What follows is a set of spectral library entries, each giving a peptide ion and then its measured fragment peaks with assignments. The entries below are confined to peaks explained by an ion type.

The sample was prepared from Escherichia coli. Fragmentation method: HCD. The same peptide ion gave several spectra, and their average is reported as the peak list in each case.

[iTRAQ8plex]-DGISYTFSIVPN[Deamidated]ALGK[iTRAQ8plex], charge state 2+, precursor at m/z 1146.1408
m=201.123 h=60 = internal-IS
m=284.126 h=62 = internal-PN[Deamidated]A
m=305.210 h=268 = intact tag
m=397.209 h=61 = internal-PN[Deamidated]AL
m=420.240 h=802 = b1
m=451.320 h=300 = y1
m=477.264 h=493 = b2
m=508.340 h=294 = y2
m=562.352 h=263 = a3
m=590.349 h=370 = b3
m=621.424 h=188 = y3
m=659.367 h=90 = b4-18
m=677.381 h=317 = b4
m=692.466 h=743 = y4
m=807.484 h=247 = y5
m=822.427 h=82 = b5-18
m=840.438 h=234 = b5
m=904.544 h=999 = y6
m=923.473 h=94 = b6-18
m=941.486 h=198 = b6
m=1003.592 h=108 = y7
m=1157.582 h=171 = b8-18
m=1175.581 h=220 = b8
m=1270.646 h=294 = b9-18
m=1288.660 h=220 = b9
m=1289.682 h=80 = b9 M+1
m=1387.743 h=211 = b10
m=1388.730 h=282 = b10 M+1
How sure: very strong, 99%

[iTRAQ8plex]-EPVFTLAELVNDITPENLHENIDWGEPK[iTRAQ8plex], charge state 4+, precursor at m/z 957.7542
m=102.056 h=160 = immonium E
m=110.072 h=214 = immonium H
m=159.092 h=158 = immonium W
m=169.135 h=117 = internal-PV-28
m=197.129 h=144 = internal-PV
m=201.088 h=254 = internal-AE
m=215.140 h=160 = internal-TL
m=230.079 h=135 = internal-ND
m=243.136 h=144 = internal-EL
m=305.211 h=236 = intact tag
m=314.174 h=170 = internal-LAE
m=329.147 h=138 = internal-VND
m=341.147 h=131 = internal-PEN
m=434.255 h=853 = b1
m=451.318 h=458 = y1
m=548.371 h=999 = y2
m=630.378 h=394 = b3
m=734.439 h=215 = y4
m=777.447 h=283 = b4
m=860.489 h=329 = b5-18
m=878.494 h=382 = b5
m=920.515 h=232 = y5
m=1035.549 h=172 = y6
m=1042.033 h=113 = y15^2
m=1062.600 h=161 = b7
m=1191.666 h=317 = b8
m=1262.666 h=125 = y8
m=1304.736 h=97 = b9
m=1528.789 h=108 = y10
How sure: very strong, 99%

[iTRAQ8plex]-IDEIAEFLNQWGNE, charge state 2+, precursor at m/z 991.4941
m=102.056 h=288 = immonium E
m=159.093 h=999 = immonium W
m=245.078 h=362 = y2-17
m=262.106 h=367 = y2
m=305.212 h=442 = intact tag
m=418.297 h=472 = b1
m=505.207 h=403 = y4
m=533.326 h=359 = b2
m=775.449 h=505 = b4
m=846.488 h=501 = b5
m=975.537 h=983 = b6
m=1235.685 h=507 = b8
m=1236.689 h=556 = b8 M+1
m=1477.790 h=381 = b10
m=1478.797 h=554 = b10 M+1
How sure: very strong, 99%

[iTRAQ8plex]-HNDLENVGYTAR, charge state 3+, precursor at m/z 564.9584
m=102.056 h=74 = immonium E
m=110.072 h=766 = immonium H
m=136.077 h=380 = immonium Y
m=158.094 h=113 = y1-17
m=175.120 h=278 = y1
m=221.639 h=275 = b1^2
m=246.157 h=49 = y2
m=278.661 h=211 = b2^2
m=305.212 h=250 = intact tag
m=327.169 h=58 = b3-18^2
m=327.663 h=110 = b3-17^2
m=330.179 h=48 = y3-17
m=336.175 h=999 = b3^2
m=392.717 h=89 = b4^2
m=414.276 h=70 = a1
m=442.272 h=149 = b1
m=457.240 h=74 = b5^2
m=510.270 h=46 = y4
m=514.259 h=47 = b6^2
m=567.293 h=334 = y5
m=666.363 h=101 = y6
m=671.345 h=101 = b3
m=780.405 h=149 = y7
m=909.451 h=110 = y8
How sure: very strong, 99%

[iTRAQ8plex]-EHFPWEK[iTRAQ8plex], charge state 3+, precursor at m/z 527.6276
m=102.056 h=110 = immonium E
m=110.072 h=999 = immonium H
m=159.092 h=143 = immonium W
m=256.145 h=241 = internal-PW-28
m=257.145 h=58 = internal-PW-28 M+1
m=284.141 h=179 = internal-PW
m=286.160 h=451 = b2^2
m=305.210 h=184 = intact tag
m=359.694 h=55 = b3^2
m=406.257 h=51 = a1
m=432.250 h=96 = y4^2
m=434.254 h=807 = b1
m=451.317 h=441 = y1
m=543.318 h=204 = a2
m=562.349 h=79 = y2-18
m=571.313 h=449 = b2
m=580.360 h=265 = y2
m=690.387 h=116 = a3
m=718.381 h=89 = b3
m=766.439 h=179 = y3
m=863.492 h=111 = y4
How sure: very strong, 99%

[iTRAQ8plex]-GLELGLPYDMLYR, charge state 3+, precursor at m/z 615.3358
m=102.056 h=187 = immonium E
m=104.054 h=146 = immonium M
m=136.077 h=999 = immonium Y
m=158.094 h=164 = y1-17
m=175.120 h=923 = y1
m=305.214 h=217 = intact tag
m=321.159 h=130 = y2-17
m=338.185 h=79 = y2
m=362.233 h=326 = b1
m=376.152 h=287 = internal-PYD
m=447.324 h=170 = a2
m=475.319 h=335 = b2
m=507.199 h=94 = internal-PYDM
m=576.368 h=130 = a3
m=582.311 h=322 = y4
m=604.363 h=820 = b3
m=697.339 h=231 = y5
m=774.469 h=649 = b5
m=860.406 h=270 = y6
m=957.460 h=595 = y7
How sure: very strong, 99%